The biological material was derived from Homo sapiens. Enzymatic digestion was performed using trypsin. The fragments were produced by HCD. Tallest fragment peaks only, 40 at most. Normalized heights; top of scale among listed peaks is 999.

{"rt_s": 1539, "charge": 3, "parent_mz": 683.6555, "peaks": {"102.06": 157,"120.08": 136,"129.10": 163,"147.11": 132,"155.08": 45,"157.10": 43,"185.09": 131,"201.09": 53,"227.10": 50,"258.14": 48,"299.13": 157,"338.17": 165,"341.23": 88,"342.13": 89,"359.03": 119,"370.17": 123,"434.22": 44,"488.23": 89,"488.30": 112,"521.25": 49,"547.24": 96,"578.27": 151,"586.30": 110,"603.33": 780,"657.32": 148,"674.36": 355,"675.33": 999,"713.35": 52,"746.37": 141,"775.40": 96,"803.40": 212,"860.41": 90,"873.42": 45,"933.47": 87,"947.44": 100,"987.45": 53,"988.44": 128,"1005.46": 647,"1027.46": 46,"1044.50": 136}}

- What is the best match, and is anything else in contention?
  RIAFDAESDPSNAPGSGTEK - confident, 99%

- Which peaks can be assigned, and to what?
    102.06 imm(E)
  120.08 imm(F)
  129.10 y1-H2O+
  147.11 y1+
  155.08 int PG
  157.10 int PS-CO
  185.09 int PS
  201.09 int AE
  258.14 y2-H2O+
  299.13 int PSN
  338.17 y7++
  341.23 b3+
  370.17 int PSNA
  434.22 y4+
  488.30 b4+
  521.25 y5+
  578.27 y6+
  586.30 b5-NH3+
  603.33 b5+
  657.32 y7-H2O+
  674.36 b6+
  675.33 y7+
  746.37 y8+
  775.40 a7+
  803.40 b7+
  860.41 y9+
  873.42 b8-NH3+
  947.44 y10+
  987.45 b9-H2O+
  988.44 b9-NH3+
  1005.46 b9+
  1027.46 y11-NH3+
  1044.50 y11+

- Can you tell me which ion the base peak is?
  What appears at m/z 675.33 is y7+, namely the last 7 residues (PGSGTEK), charge 1+.